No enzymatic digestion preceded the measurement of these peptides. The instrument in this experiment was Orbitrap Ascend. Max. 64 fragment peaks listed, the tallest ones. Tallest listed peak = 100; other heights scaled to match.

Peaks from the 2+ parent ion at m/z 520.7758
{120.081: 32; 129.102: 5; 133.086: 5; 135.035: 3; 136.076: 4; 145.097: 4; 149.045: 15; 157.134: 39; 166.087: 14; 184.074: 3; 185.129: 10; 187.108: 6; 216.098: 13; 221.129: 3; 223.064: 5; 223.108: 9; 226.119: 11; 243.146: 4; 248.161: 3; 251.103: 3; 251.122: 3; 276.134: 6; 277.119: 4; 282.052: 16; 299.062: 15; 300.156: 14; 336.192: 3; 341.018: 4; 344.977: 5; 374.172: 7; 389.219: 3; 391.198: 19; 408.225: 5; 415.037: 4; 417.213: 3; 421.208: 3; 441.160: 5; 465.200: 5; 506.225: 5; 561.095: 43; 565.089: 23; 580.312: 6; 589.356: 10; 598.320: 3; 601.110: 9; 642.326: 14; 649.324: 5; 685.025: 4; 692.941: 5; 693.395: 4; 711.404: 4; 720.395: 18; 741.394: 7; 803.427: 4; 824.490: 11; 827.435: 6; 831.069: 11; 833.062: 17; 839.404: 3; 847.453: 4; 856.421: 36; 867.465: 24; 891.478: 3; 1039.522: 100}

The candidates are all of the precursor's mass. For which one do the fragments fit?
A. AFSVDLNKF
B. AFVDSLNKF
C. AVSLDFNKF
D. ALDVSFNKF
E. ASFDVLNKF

Option: D; peptide: ALDVSFNKF.

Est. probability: 0.99
Identified fragments: 120.08: imm. F | 157.13: a2 | 166.09: y1 | 185.13: b2 | 300.16: b3 | 391.20: y3-NH3 | 408.23: y3 | 642.33: y5 | 741.39: y6 | 856.42: y7